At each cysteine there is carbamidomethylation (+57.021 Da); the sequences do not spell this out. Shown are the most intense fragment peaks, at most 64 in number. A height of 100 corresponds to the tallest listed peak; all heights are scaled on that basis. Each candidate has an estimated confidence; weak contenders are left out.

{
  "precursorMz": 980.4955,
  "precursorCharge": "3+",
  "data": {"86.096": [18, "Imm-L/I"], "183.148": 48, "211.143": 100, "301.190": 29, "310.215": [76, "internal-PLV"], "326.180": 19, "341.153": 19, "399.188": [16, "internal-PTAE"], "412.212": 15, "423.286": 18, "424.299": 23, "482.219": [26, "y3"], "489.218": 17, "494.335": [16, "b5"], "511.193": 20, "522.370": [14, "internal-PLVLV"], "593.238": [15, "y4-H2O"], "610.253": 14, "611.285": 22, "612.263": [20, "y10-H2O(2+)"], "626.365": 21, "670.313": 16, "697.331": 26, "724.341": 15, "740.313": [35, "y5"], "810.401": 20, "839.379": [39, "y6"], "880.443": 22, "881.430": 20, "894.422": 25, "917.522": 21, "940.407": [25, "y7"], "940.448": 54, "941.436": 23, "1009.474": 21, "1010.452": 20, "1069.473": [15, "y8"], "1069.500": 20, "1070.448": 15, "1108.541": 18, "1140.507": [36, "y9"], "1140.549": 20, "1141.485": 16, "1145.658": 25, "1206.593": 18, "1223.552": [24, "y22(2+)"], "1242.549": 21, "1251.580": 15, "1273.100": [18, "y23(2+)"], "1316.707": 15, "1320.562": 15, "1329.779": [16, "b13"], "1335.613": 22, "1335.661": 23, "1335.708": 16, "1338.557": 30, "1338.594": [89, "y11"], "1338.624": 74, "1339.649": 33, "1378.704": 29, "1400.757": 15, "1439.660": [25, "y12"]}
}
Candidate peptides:
1. AIPLVLVSGNHDIGNTPTAETVEEFCR (confidence 90%)
Mods: only the fixed ones
Theoretical neutral mass: 2938.4495 Da
Matched intensity: 32%
Bonds covered: 11 of 26
Source protein: Serine/threonine-protein phosphatase CPPED1 (CPPED1, Q9BRF8)
Residues: 118-144
Organism: Homo sapiens

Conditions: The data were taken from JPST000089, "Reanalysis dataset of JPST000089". The analysed material came from Homo sapiens. Sample details: strain: TIG-120; material: dermal fibroblast cells. Enzyme used for proteolysis: trypsin. The mass spectrometer used for acquisition was TripleTOF 5600.